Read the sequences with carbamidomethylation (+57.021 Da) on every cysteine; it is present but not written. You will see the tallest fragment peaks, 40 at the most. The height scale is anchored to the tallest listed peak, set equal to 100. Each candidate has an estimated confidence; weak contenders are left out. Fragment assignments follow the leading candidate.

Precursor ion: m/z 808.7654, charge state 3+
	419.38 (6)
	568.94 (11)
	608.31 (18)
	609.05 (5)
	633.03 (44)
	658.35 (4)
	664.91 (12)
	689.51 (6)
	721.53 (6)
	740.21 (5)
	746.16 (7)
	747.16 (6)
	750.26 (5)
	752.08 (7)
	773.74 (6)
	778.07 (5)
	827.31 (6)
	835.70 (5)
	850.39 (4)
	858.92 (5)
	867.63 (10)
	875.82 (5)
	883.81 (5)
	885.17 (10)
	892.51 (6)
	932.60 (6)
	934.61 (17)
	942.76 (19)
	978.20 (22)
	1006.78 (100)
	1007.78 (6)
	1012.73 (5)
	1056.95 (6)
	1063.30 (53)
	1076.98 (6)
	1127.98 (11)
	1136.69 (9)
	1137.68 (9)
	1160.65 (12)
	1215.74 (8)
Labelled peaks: {"658.35": "y6", "892.51": "y8 +SF", "1136.69": "y10 +PF", "568.94": "y10^2", "633.03": "y11^2 +K", "689.51": "y12^2 +I", "746.16": "y13^2 +L", "885.17": "y15^2 +DY", "942.76": "y16^2 +D", "978.20": "y17^2 +A", "1006.78": "y18^2 +G", "1063.30": "y19^2 +L", "1127.98": "y20^2 +E", "934.61": "b9", "1160.65": "b11 +LI"}
Candidate: GLELGADDYLIKPFSFAELVAR 99%
Theoretical neutral mass: 2423.2737 Da
Matched intensity: 66%
Bond coverage: 12 of 21

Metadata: Digestion: trypsin. Fragment masses are of low resolution, good to about 0.5 m/z.